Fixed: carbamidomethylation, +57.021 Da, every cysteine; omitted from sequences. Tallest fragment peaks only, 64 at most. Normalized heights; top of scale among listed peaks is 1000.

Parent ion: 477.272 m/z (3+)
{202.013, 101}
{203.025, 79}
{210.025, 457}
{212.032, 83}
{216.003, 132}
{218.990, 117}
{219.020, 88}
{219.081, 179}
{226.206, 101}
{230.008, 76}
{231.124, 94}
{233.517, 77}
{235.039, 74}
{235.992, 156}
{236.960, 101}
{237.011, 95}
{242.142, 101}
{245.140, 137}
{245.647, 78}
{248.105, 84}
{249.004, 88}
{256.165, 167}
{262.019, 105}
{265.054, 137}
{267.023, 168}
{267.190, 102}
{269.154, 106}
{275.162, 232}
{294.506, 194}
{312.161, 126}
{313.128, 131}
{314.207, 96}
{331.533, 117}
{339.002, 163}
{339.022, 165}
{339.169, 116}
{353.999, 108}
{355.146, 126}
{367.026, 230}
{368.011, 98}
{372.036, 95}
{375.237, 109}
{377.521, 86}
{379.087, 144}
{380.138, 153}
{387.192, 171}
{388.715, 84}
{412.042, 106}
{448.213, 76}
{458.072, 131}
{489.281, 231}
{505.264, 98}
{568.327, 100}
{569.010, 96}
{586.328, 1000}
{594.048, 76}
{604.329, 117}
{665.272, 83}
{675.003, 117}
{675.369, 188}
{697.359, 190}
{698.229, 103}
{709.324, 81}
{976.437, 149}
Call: SIIAAIWAVTEQK
Posterior probability: 0.90
Modified residues: none | Formula: C66H108N16O19 | Theoretical neutral mass: 1428.7977 Da | Matched intensity: 19% | Protein match: Large ribosomal subunit protein mL44 (MRPL3, P36516) | Precursor neutral mass: 1428.794 Da
Fragment matches: {"b3+": 314.207, "y3-NH3+": 387.192, "y4+": 505.264, "y5-H2O+": 586.328, "y5+": 604.329, "y6+": 675.369}

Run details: Species: Saccharomyces cerevisiae. Recorded for this sample: material: cells; treatment: GFP-Trap pull-down of NS-mtGFP; medium: SLac-Ura with 0.5% galactose; time: 20 h growth; extract: on-bead tryptic digest. Protease used: trypsin. Acquired on impact II. Multiply charged fragments may be listed at their singly charged m/z, since the data were charge-deconvoluted.